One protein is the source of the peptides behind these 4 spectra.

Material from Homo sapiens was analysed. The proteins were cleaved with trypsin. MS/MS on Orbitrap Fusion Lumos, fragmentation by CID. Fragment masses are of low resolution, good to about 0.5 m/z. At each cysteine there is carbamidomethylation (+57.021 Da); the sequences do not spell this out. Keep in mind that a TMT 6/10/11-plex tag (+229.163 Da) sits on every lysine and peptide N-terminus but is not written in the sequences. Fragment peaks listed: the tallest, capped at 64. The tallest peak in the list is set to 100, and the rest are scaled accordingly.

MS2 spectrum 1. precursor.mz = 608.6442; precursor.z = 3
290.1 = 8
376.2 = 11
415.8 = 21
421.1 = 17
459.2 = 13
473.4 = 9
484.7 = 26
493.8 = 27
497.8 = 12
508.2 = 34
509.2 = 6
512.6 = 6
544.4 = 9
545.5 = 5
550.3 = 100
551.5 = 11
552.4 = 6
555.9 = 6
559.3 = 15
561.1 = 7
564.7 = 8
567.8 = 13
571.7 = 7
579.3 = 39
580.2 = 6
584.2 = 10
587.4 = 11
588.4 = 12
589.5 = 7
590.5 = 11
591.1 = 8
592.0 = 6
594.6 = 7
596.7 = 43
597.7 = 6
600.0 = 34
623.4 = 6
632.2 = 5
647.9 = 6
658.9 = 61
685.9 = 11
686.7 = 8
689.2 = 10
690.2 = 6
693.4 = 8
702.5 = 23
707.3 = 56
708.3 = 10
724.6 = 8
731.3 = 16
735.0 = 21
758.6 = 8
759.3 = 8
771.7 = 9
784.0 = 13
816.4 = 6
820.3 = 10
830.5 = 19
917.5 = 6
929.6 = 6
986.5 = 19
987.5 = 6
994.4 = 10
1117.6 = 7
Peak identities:
  290.1 y2
  421.1 y3
  508.2 y4
  579.3 y5
  707.3 y6
  820.3 y7
  994.4 y9
  497.8 y9++
  731.3 b4
  830.5 b5
  917.5 b6
  459.2 b6++
  1117.6 b8
  559.3 b8++
  623.4 b9++
  658.9 b10++
  702.5 b11++
  561.1 y5-H2O
  689.2 y6-H2O
  986.5 b7-H2O
  493.8 b7-H2O++
  550.3 b8-H2O++
  693.4 b11-H2O++
  816.4 b13-H2O++
  509.2 y4 isotope
  580.2 y5 isotope
  708.3 y6 isotope
  987.5 b7-H2O isotope
Peptide call: LQEMVSSIQASMDR
Match confidence: 99%

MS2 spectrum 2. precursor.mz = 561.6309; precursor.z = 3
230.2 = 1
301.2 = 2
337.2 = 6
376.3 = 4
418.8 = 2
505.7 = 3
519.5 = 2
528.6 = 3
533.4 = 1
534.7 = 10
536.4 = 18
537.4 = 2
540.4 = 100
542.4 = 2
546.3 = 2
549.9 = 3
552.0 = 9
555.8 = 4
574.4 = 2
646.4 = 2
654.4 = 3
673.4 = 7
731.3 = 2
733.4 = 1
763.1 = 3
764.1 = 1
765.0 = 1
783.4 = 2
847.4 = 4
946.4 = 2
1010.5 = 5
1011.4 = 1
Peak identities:
  376.3 y1
  536.4 y2
  673.4 y3
  337.2 y3++
  418.8 y4++
  646.4 b4
  733.4 b5
  847.4 b6
  1010.5 b7
  505.7 b7++
  574.4 b8++
  654.4 b9++
  555.8 parent-H2O+++
  537.4 y2 isotope
  1011.4 b7 isotope
Peptide call: VM[Oxidation]GLSNYHCK
Match confidence: 99%

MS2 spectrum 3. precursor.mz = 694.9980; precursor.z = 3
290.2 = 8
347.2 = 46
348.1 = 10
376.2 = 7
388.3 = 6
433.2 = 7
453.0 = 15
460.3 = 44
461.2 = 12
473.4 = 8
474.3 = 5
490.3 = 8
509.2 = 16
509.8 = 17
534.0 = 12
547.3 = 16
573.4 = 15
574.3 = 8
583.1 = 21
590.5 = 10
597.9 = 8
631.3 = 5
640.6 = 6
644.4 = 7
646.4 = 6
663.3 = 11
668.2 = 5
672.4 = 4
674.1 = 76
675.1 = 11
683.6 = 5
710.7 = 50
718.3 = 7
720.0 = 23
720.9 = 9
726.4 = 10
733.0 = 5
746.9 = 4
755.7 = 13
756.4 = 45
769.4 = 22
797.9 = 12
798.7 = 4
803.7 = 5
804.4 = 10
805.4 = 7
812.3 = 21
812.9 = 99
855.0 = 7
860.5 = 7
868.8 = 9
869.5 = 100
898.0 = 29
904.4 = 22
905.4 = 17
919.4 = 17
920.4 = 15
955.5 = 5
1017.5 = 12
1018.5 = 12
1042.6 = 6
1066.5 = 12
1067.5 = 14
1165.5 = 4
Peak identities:
  290.2 y2
  347.2 y3
  460.3 y4
  573.4 y5
  644.4 y6
  804.4 y7
  919.4 y8
  1066.5 y9
  534.0 y9++
  590.5 y10++
  683.6 y12++
  718.3 b4
  904.4 b6
  1017.5 b7
  583.1 b8++
  755.7 b11++
  812.3 b12++
  868.8 b13++
  631.3 b9-H2O++
  461.2 y4 isotope
Peptide call: DMNQGELFDCALLGDR
Match confidence: 99%

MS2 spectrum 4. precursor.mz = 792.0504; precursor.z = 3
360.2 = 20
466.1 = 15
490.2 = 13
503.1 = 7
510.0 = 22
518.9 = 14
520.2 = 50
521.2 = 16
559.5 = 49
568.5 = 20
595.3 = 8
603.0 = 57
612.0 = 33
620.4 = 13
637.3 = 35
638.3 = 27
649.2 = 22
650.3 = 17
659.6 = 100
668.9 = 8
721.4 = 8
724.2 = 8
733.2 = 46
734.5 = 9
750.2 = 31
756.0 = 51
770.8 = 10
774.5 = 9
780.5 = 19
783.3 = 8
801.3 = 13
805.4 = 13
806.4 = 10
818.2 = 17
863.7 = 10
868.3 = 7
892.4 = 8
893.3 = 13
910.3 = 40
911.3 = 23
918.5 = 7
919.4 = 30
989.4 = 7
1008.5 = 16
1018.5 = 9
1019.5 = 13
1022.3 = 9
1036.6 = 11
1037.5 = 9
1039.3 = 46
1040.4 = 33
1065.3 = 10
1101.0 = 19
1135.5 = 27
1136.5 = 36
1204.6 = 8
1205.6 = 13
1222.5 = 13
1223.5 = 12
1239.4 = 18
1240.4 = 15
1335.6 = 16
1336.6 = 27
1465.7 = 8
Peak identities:
  360.2 y3
  520.2 y4
  649.2 y5
  750.2 y6
  910.3 y7
  1039.3 y8
  1239.4 y10
  620.4 y10++
  490.2 b2
  637.3 b3
  734.5 b4
  805.4 b5
  518.9 b8++
  1135.5 b9
  568.5 b9++
  612.0 b10++
  1335.6 b11
  668.9 b11++
  863.7 b14++
  1101.0 b18++
  503.1 y4-NH3
  893.3 y7-NH3
  1022.3 y8-NH3
  1018.5 b8-H2O
  559.5 b9-H2O++
  1204.6 b10-H2O
  603.0 b10-H2O++
  659.6 b11-H2O++
  733.2 b12++ or y6-NH3
  892.4 b6 or y7-H2O
  1036.6 b17++ or b8
  1222.5 b10 or y10-NH3
  521.2 y4 isotope
  911.3 y7 isotope
  1040.4 y8 isotope
  1240.4 y10 isotope
Peptide call: LFFPASGSVSIECTECGQR
Match confidence: 99%

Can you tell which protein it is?
Deubiquitinating protein VCPIP1 (VCPIP1, Q96JH7).

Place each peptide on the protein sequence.
LFFPASGSVSIECTECGQR (58-76), VMGLSNYHCK (119-128), DMNQGELFDCALLGDR (151-166), LQEMVSSIQASMDR (1109-1122).

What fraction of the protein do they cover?
Coverage by residue: 59 of 1222 (5%).